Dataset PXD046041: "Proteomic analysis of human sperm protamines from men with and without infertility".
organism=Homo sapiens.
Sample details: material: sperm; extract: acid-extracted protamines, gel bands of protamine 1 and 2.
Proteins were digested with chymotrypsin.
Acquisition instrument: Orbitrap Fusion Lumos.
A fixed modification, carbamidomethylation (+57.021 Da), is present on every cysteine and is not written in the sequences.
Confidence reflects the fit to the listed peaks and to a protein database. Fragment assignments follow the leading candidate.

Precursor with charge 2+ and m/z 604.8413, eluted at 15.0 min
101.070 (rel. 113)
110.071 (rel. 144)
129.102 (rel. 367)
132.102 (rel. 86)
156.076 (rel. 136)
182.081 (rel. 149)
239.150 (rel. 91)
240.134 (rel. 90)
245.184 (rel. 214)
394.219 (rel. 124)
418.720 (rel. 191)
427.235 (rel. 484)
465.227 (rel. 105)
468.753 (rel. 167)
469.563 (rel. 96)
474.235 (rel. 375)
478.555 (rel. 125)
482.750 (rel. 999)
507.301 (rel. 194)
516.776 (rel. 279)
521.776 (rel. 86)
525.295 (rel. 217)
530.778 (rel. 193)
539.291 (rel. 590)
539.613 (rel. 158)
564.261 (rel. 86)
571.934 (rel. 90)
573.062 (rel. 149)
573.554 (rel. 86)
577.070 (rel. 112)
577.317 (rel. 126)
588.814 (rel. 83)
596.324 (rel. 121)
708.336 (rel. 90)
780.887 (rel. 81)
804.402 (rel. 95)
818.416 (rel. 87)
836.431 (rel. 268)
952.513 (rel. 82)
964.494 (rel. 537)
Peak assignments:
m/z 132.102: y1
m/z 245.184: y2
m/z 952.513: y9
m/z 394.219: b3
m/z 507.301: b4
m/z 836.431: b8
m/z 418.720: b8^2
m/z 964.494: b9
m/z 482.750: b9^2
m/z 539.291: b10^2
m/z 239.150: b2-H2O
m/z 240.134: b2-NH3
m/z 818.416: b8-H2O
m/z 474.235: b9-NH3^2
m/z 530.778: b10-NH3^2
m/z 596.324: p-NH3^2
m/z 101.070: imm(Q)
m/z 110.071: imm(H)
Putative IDs:
1. KQHLGGSQQLL (very high, 99%)
Mods: none
Calculated monoisotopic mass: 1207.6673 Da
Mass error: +0.6 ppm
Explained intensity: 57%
Bond coverage: 6 of 10
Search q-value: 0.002
Source protein: Semenogelin-2 (SEMG2, Q02383)
Cleavage: one end was not made by the enzyme